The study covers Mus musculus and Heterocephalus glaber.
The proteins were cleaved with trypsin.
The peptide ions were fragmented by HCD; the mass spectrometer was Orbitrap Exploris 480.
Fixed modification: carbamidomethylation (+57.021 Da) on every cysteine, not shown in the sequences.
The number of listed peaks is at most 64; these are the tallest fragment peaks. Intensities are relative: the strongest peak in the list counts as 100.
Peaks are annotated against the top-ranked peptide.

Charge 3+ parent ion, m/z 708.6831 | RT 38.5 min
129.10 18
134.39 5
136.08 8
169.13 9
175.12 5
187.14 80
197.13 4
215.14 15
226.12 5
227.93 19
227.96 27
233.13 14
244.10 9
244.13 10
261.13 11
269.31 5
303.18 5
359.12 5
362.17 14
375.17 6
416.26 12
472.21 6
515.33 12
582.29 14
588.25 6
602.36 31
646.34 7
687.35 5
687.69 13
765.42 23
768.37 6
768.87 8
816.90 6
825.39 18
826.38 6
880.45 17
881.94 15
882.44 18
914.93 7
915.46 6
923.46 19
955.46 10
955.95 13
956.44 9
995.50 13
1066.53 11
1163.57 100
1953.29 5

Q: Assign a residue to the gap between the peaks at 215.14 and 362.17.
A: A difference of 147.03 is observed; it matches methionine (M) with oxidation, residue mass 147.04.

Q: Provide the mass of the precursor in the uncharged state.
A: M = (m/z − 1.00728) × 3 = 2123.027 Da.

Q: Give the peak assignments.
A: 136.08: imm. Y, 175.12: y1, 187.14: a2, 197.13: b2-18, 215.14: b2, 233.13: int LM[Oxidation]-28, 244.10: int NE, 244.13: int DK, 261.13: int LM[Oxidation], 303.18: y2, 359.12: int NED, 362.17: b3, 375.17: int M[Oxidation]LN, 416.26: y3, 472.21: int LNED, 515.33: y4, 582.29: y10^2, 602.36: y5, 646.34: y11^2, 687.35: precursor-64^3, 765.42: y6, 768.37: y13^2, 768.87: y13^2 13C, 825.39: y14^2, 880.45: y7, 881.94: y15^2, 882.44: y15^2 13C, 923.46: y16-64^2, 955.46: y16^2, 955.95: y16^2 13C, 995.50: y8, 1066.53: y9, 1163.57: y10

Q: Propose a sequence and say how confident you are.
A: TLM[Oxidation]LNEDKPADDYSVLQR
P(correct): 99%

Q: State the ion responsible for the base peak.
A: Ion: y10. m/z: 1163.57. Corresponds to the last 10 residues (PADDYSVLQR), charge 1+.